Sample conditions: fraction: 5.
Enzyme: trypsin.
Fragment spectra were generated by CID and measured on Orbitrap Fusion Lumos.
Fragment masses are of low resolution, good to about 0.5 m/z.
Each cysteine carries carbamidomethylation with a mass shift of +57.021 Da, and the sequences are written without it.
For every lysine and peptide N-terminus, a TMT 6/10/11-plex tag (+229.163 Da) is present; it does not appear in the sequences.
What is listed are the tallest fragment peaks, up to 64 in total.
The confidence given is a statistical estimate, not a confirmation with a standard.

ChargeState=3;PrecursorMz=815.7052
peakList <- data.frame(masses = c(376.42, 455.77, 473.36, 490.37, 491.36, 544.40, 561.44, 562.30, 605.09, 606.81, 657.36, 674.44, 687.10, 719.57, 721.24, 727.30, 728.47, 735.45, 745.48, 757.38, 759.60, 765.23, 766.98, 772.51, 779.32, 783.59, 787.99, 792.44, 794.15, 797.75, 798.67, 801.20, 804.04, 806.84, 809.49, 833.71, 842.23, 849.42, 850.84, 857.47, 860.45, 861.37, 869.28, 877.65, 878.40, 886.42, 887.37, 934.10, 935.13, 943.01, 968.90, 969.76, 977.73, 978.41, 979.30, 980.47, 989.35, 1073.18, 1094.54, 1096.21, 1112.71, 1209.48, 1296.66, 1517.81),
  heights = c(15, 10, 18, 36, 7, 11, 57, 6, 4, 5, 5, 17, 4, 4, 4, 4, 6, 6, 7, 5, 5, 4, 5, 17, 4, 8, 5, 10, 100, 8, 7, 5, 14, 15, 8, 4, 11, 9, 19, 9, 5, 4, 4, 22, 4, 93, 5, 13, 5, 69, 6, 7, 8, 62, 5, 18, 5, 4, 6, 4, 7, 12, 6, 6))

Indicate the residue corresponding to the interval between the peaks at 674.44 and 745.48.
Observed 71.04, residue mass 71.04, matched to alanine (A).

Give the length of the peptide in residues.
It contains 17 residues.

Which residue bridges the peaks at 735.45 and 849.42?
gap=113.97; residue=asparagine (N); residue mass=114.04

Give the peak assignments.
376.42 y1, 490.37 y2, 561.44 y3, 674.44 y4, 745.48 y5, 860.45 y6, 735.45 b4, 849.42 b5, 980.47 b6, 1094.54 b7, 1209.48 b8, 1296.66 b9, 850.84 b12++, 886.42 b13++, 943.01 b14++, 978.41 b15++, 473.36 y2-NH3, 544.40 y3-NH3, 728.47 y5-NH3, 877.65 b13-H2O++, 934.10 b14-H2O++, 491.36 y2 iso1, 562.30 y3 iso1

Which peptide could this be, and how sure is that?
DFDQNMNDSCEDALANK, probability 0.99